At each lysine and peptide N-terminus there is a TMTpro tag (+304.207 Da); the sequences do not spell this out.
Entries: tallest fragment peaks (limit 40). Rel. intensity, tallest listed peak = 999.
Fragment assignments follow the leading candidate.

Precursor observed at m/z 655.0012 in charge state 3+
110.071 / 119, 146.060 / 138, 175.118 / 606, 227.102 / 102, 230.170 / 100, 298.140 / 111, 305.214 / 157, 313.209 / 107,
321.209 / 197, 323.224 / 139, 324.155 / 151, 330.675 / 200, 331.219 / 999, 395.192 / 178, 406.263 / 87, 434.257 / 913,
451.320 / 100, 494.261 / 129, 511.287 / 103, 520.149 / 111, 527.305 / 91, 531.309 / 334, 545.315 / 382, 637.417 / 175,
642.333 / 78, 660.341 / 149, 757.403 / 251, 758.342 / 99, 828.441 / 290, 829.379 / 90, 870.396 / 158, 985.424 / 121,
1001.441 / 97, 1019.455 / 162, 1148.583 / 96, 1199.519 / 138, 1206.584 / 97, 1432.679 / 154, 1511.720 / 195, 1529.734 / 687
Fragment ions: 175.118 is y1; 227.102 is int. PE; 298.140 is int. PEA; 305.214 is cleaved tag; 313.209 is y2-H2O; 324.155 is int. PPE; 330.675 is y5++; 331.219 is y2; 395.192 is int. PPEA; 406.263 is a1; 434.257 is b1; 494.261 is int. PPEAV; 527.305 is y4-H2O; 531.309 is b2; 545.315 is y4; 642.333 is y5-H2O; 660.341 is y5; 757.403 is b4; 758.342 is y6-NH3; 828.441 is b5; 829.379 is y7-NH3; 1019.455 is y8-NH3; 1206.584 is y10; 1432.679 is y12; 1511.720 is y13-H2O; 1529.734 is y13
Peptide call: EPPEAVW(+3.99)ADDVDRR
Certainty: fairly high, 90%
Close rivals: none close
Mods: oxidation to kynurenine on W7; Calculated monoisotopic mass: 1961.9768 Da; Error: +2.6 ppm; Intensity explained: 79%; Bonds covered: 8 of 13; Source protein: Pyruvate kinase PKLR (Pklr, P53657); Residues: 519-532; Protein's organism: Mus musculus

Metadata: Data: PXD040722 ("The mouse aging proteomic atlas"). Taxon: Mus musculus. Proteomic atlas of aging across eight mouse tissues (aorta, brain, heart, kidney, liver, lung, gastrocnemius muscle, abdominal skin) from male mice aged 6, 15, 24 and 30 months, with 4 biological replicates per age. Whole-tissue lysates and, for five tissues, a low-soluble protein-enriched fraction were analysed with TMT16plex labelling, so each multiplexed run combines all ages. Experimental condition: strain: C57BL/6J; genotype: wild type; mixed in run: ages 6, 15, 24 and 30 months. Proteins were proteolysed with trypsin. Instrument used: Orbitrap Fusion Lumos.